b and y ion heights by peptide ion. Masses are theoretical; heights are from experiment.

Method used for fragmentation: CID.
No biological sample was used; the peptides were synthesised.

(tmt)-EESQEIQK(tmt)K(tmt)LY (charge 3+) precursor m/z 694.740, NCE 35
1250.82 / 4 y6
1137.74 / 10 y5
1073.53 / 12 b7
1009.68 / 15 y4
945.47 / 27 b6
862.50 / 56 y10 2+
832.39 / 73 b5
797.98 / 69 y9 2+
754.47 / 6 y8 2+
715.90 / 29 b8 2+
703.35 / 15 b4
652.42 / 35 y3
625.92 / 100 y6 2+
575.29 / 10 b3
569.37 / 27 y5 2+
505.34 / 15 y4 2+
488.26 / 35 b2
359.21 / 21 b1

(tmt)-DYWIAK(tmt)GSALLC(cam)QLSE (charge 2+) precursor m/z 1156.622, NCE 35
1968.05 / 5 y15
1837.01 / 2 b12
1804.98 / 3 y14
1676.98 / 15 b11
1618.90 / 6 y13
1563.89 / 15 b10
1505.82 / 15 y12
1450.81 / 11 b9
1434.78 / 9 y11
1379.77 / 8 b8
1292.74 / 7 b7
1235.72 / 20 b6
1083.10 / 42 b15 2+
1077.52 / 4 y10
1039.58 / 41 b14 2+
984.53 / 6 y15 2+
983.04 / 100 b13 2+
919.01 / 32 b12 2+
878.46 / 12 b5
862.43 / 1 y7
838.99 / 25 b11 2+
807.42 / 17 b4
782.45 / 38 b10 2+
725.91 / 21 b9 2+
717.89 / 2 y11 2+
694.34 / 16 b3
690.39 / 9 b8 2+
636.27 / 3 y5
508.26 / 7 b2
345.20 / 5 b1

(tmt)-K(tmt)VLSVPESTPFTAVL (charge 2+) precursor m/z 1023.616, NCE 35
1643.98 / 4 b11
1399.86 / 86 b9
1360.74 / 1 y13
1298.81 / 14 b8
1247.65 / 1 y12
1211.78 / 23 b7
1160.62 / 3 y11
1061.55 / 42 y10
985.68 / 100 b5
958.07 / 94 b14 2+
908.53 / 74 b13 2+
886.61 / 42 b4
873.02 / 53 b12 2+
822.49 / 35 b11 2+
799.58 / 18 b3
748.96 / 1 b10 2+
748.42 / 3 y7
700.43 / 47 b9 2+
686.50 / 34 b2
649.91 / 8 b8 2+
606.39 / 13 b7 2+
587.43 / 8 b1

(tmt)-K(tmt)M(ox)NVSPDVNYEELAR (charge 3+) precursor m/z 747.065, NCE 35
1292.61 / 50 y11
1205.58 / 75 y10
993.50 / 100 y8
940.98 / 50 b12 2+
876.46 / 25 b11 2+
623.85 / 100 b7 2+
517.81 / 75 b5 2+
488.28 / 25 y4
474.29 / 50 b4 2+

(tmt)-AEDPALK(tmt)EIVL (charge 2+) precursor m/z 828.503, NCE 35
1355.80 / 2 y10
1226.76 / 7 y9
1111.73 / 86 y8
943.64 / 3 y6
762.96 / 67 b10 2+
713.37 / 76 b5
678.40 / 1 y10 2+
656.88 / 57 b8 2+
642.33 / 4 b4
592.36 / 13 b7 2+
556.37 / 3 y8 2+
545.28 / 100 b3
473.30 / 4 y4
430.25 / 20 b2
301.21 / 5 b1